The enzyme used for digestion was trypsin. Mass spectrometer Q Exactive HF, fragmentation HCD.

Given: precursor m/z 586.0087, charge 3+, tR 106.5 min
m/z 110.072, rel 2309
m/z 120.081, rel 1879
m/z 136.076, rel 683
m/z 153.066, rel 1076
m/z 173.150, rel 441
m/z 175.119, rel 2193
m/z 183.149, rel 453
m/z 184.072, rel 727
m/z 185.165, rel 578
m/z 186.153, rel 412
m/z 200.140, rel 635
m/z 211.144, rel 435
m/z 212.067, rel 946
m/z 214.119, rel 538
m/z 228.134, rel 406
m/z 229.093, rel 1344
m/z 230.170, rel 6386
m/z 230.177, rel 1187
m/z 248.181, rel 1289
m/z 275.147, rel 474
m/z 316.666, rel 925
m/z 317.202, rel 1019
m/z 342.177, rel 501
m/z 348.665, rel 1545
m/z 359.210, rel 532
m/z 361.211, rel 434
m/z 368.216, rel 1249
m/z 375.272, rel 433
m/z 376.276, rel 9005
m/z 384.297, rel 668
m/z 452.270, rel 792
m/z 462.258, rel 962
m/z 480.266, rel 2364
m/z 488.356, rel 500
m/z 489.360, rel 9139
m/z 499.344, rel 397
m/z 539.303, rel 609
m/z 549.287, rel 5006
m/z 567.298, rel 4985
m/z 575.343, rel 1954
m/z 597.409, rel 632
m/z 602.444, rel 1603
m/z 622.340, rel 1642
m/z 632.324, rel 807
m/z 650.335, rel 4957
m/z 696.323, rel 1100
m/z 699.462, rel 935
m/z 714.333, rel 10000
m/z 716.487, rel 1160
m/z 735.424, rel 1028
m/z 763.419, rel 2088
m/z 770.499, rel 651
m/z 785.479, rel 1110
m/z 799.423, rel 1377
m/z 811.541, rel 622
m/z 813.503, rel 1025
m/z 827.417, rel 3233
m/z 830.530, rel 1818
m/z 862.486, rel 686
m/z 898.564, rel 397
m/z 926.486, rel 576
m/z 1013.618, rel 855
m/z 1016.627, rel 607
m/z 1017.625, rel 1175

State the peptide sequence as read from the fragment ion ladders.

Precursor m/z = 586.0087, charge = 3+, neutral mass = 1755.004 Da.

y ladder as read from the C-terminus, with water plus a proton (19.018) as the base:
y1 376.276: +357.258 = K(+229.16)
y2 489.360: +113.084 = L/I
y3 602.444: +113.084 = L/I
y4 716.487: +114.043 = N
y5 830.530: +114.043 = N
From the last y ion up to MH+: 925.48 = a gap of unknown composition

For the b series, read from the N-terminus and start from a proton (1.007):
b1 317.202: +316.195 = S with the terminal +229.16
b2 480.266: +163.064 = Y
b3 567.298: +87.032 = S
b4 714.333: +147.035 = M(+15.99)
b5 827.417: +113.084 = L/I
b6 926.486: +99.069 = V

The peptide (tmt)-SYSM(ox)IVNNLLK(tmt) is the match, with a theoretical mass of 1755.001 Da. The masses do not tell L from I, so that choice is not read from the ladders.

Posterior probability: 99%
Labelled peaks:
mz,ion
136.076,imm Y
200.140,NL-CO internal
214.119,VN internal
228.134,NL internal
229.093,NN internal
230.170,tag ion
317.202,b1
342.177,NNL internal
376.276,y1
452.270,a2
462.258,b2-H2O
480.266,b2
489.360,y2
539.303,a3
549.287,b3-H2O
567.298,b3
602.444,y3
650.335,b4-CH4SO
696.323,b4-H2O
699.462,y4-NH3
714.333,b4
716.487,y4
763.419,b5-CH4SO
799.423,a5
813.503,y5-NH3
827.417,b5
830.530,y5
862.486,b6-CH4SO
926.486,b6